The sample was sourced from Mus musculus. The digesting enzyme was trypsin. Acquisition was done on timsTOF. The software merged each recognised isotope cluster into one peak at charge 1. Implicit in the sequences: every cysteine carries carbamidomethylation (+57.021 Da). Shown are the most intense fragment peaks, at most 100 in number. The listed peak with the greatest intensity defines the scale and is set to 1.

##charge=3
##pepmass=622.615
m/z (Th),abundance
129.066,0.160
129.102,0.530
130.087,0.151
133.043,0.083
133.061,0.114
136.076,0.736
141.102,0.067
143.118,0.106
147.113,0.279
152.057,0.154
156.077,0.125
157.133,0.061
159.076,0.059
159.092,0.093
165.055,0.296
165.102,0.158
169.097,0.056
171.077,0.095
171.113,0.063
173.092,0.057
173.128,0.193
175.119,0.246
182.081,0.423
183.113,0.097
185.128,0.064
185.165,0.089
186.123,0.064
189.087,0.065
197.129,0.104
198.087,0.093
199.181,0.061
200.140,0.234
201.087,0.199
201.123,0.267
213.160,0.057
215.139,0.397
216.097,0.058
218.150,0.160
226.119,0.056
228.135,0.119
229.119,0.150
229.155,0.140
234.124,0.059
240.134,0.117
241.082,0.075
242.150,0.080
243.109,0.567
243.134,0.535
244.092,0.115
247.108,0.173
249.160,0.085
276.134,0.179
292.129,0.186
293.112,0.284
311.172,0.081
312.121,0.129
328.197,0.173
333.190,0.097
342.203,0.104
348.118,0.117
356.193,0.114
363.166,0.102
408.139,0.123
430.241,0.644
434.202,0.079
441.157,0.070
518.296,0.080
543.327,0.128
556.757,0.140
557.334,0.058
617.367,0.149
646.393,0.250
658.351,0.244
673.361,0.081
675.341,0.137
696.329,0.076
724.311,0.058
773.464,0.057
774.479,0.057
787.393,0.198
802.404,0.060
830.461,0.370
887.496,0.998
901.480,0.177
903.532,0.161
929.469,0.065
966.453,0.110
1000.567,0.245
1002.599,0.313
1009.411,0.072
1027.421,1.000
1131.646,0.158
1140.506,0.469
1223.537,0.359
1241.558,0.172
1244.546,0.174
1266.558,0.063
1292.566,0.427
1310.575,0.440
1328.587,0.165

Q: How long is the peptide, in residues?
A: The peptide has 16 residues.

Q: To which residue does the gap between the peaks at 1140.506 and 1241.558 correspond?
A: The observed gap, 101.052, agrees with the residue mass of threonine (T), 101.048.

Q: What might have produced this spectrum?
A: FQSSHHSTDITSLDQY - 99%

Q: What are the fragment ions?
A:
immonium Y: 136.076
y1: 182.081
b2: 276.134
y2-18: 292.129
y2-17: 293.112
b3: 363.166
y3-17: 408.139
b6: 724.311
b9-18: 1009.411
b9: 1027.421
b10: 1140.506
b11-18: 1223.537
b11: 1241.558
b12-18: 1310.575
b12: 1328.587

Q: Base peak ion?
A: The annotation at m/z 1027.421 is b9, which stands for the first 9 residues (FQSSHHSTD), charge 1+.

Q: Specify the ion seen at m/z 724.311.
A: m/z 724.311, ion b6, the first 6 residues (FQSSHH), charge 1+.

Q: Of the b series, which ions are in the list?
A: b2, b3, b6, b9, b10, b11 and b12.